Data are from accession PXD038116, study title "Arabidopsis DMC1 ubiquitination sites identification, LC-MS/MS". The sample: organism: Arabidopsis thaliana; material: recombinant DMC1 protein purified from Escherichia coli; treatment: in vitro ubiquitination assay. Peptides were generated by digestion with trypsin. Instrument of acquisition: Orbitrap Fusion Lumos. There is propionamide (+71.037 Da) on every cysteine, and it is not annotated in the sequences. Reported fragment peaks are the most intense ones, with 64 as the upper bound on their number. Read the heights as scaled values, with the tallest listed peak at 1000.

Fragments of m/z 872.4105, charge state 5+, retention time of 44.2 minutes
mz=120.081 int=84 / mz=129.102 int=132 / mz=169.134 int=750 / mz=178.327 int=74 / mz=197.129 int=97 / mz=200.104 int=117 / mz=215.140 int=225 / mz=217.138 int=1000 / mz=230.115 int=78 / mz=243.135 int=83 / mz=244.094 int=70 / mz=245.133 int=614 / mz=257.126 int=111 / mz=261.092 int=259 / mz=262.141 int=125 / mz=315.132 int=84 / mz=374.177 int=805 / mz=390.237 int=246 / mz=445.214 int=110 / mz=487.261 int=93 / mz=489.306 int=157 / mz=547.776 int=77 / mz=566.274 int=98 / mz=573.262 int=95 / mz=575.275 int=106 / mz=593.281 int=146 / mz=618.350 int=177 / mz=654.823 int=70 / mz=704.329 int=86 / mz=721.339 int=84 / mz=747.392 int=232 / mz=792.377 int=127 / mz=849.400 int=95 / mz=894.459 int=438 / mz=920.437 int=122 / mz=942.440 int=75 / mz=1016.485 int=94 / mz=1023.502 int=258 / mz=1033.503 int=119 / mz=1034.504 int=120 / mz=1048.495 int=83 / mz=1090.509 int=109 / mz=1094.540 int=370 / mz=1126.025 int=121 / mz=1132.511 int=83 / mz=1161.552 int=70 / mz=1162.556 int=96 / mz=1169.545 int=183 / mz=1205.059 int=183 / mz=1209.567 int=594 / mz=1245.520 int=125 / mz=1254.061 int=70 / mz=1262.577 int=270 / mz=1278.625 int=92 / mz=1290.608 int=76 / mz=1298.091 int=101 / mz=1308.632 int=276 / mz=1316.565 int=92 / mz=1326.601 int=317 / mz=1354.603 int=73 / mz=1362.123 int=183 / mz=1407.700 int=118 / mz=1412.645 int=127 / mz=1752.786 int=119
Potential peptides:
- LMEIAQQQHAQQQTAGADASANNAKDDDVVDAEFEEVKDK: near certain
Elemental formula: C180H285N53O71S | Calculated mass: 4357.0041 Da | Mass error: +2.8 ppm | Share of listed intensity explained: 75% | Bonds covered: 25 of 39 | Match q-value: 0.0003 | Observed mass: 4357.016 Da | Stretches of unproven order: L1-M2, A5-Q11, N22-K25, D39-K40
Peak identities: y2 262.141, y3 390.237, y4 489.306, y5 618.350, y6 747.392, y7 894.459, y8 1023.502, y9 1094.540, y9 2+ 547.776, y10 1209.567, y11 1308.632, y11 2+ 654.823, y12 1407.700, y15 1752.786, y19 2+ 1090.509, y20 2+ 1126.025, y21 2+ 1169.545, y22 2+ 1205.059, y23 2+ 1262.577, y24 2+ 1298.091, y25 2+ 1326.601, y26 2+ 1362.123, y27 2+ 1412.645, b2 245.133, b3 374.177, b4 487.261, b11 1278.625, y1-H2O 129.102, y23-NH3 2+ 1254.061, a2 217.138, int(AQ) 200.104, int(EI-CO) 215.140, int(QT) 230.115, int(EI) 243.135, int(GAD) 244.094, int(QQ) 257.126, int(ME) 261.092, int(AGAD) 315.132, int(MEIA) 445.214, imm. F 120.081